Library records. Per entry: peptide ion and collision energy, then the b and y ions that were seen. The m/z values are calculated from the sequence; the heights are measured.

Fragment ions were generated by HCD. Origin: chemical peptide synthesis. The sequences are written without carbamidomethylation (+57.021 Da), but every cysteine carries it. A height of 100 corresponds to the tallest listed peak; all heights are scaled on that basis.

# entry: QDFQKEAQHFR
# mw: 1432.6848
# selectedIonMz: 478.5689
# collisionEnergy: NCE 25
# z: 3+
- 595.807:100 = y9^2
- 459.246:78 = y3
- 458.243:76 = y7^2
- 653.320:67 = y10^2
- 322.187:35 = y2
- 587.305:33 = y4
- 658.342:30 = y5
- 329.675:30 = y5^2
- 230.127:23 = y3^2
- 394.196:22 = y6^2
- 522.273:22 = y8^2
- 787.385:19 = y6
- 175.119:16 = y1
- 244.093:15 = b2
- 391.161:11 = b3
- 915.480:8 = y7
- 424.201:6 = b7^2
- 630.294:6 = b10^2
- 847.394:5 = b7
- 294.156:4 = y4^2
- 519.220:3 = b4
- 776.357:2 = b6
- 388.682:1 = b6^2

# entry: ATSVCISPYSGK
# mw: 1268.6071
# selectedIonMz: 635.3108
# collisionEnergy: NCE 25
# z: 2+
- 911.429:100 = y8
- 638.314:83 = y6
- 751.398:45 = y7
- 456.218:37 = y8^2
- 551.282:37 = y5
- 1097.530:25 = y10
- 173.092:24 = b2
- 549.268:16 = y10^2
- 1010.498:15 = y9
- 505.752:15 = y9^2
- 291.166:12 = y3
- 359.193:12 = b4
- 260.124:10 = b3
- 599.792:8 = y11^2
- 204.134:8 = y2
- 519.223:7 = b5
- 632.307:5 = b6
- 454.230:3 = y4
- 719.339:2 = b7
- 147.113:2 = y1
- 979.455:1 = b9
- 1066.487:1 = b10
- 1198.577:1 = y11
- 816.392:1 = b8
- 1123.509:1 = b11

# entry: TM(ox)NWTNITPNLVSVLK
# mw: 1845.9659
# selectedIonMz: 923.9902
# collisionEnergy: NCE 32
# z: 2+
- 869.545:100 = y8
- 970.593:94 = y9
- 249.090:71 = b2
- 1298.768:65 = y12
- 363.133:52 = b3
- 1197.720:50 = y11
- 446.297:45 = y4
- 1083.677:31 = y10
- 549.213:20 = b4
- 260.197:17 = y2
- 1598.890:15 = y14
- 545.366:15 = y5
- 1484.847:12 = y13
- 877.387:10 = b7
- 147.113:10 = y1
- 658.450:8 = y6
- 359.265:7 = y3
- 650.260:5 = b5
- 764.303:4 = b6
- 772.493:4 = y7
- 978.435:3 = b8
- 1302.615:2 = b11

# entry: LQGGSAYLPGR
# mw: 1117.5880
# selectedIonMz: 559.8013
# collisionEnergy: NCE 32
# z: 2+
- 877.453:100 = y9
- 329.193:22 = y3
- 242.150:19 = b2
- 605.341:13 = y5
- 820.431:10 = y8
- 676.378:8 = y6
- 442.277:8 = y4
- 763.410:6 = y7
- 1005.511:3 = y10
- 299.171:3 = b3
- 175.119:2 = y1
- 503.259:2 = y10^2
- 232.140:1 = y2